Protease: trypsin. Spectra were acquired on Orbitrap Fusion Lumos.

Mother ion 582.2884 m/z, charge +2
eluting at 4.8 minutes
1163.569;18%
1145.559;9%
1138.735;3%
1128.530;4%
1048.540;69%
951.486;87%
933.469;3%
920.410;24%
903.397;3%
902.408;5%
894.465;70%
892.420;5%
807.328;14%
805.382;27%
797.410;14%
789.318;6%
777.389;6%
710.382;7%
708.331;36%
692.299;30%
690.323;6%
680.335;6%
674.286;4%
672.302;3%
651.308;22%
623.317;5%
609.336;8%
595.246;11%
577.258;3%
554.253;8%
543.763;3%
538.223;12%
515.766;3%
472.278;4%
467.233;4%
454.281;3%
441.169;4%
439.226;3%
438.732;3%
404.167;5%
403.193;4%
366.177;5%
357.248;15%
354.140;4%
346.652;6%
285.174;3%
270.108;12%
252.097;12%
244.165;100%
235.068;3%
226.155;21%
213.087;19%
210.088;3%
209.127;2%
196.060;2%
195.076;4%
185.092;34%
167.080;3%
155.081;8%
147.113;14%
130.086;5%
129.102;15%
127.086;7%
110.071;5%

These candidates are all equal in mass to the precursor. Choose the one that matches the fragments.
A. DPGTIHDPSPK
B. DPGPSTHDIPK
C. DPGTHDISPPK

DPGPSTHDIPK, listed as B. b and y ions matched: 9 for A, 17 for B and 8 for C.

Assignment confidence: very high
Fragment assignments: 110.07 imm. H | 127.09 PG-CO internal | 129.10 y1-H2O | 130.09 y1-NH3 | 147.11 y1 | 155.08 PG internal | 185.09 a2 | 195.08 b2-H2O | 213.09 b2 | 226.16 y2-H2O | 244.17 y2 | 252.10 b3-H2O | 270.11 b3 | 346.65 b7 2+ | 354.14 THD internal | 357.25 y3 | 366.18 HDI internal | 404.17 b8 2+ | 438.73 y8-H2O 2+ | 439.23 y8-NH3 2+ | 441.17 STHD internal | 472.28 y4 | 515.77 y10-H2O 2+ | 538.22 PSTHD internal | 609.34 y5 | 651.31 PSTHDI internal | 674.29 b7-H2O | 692.30 b7 | 710.38 y6 | 789.32 b8-H2O | 797.41 y7 | 807.33 b8 | 892.42 a9 | 894.47 y8 | 920.41 b9 | 933.47 y9-H2O | 951.49 y9 | 1048.54 y10 | 1163.57 prec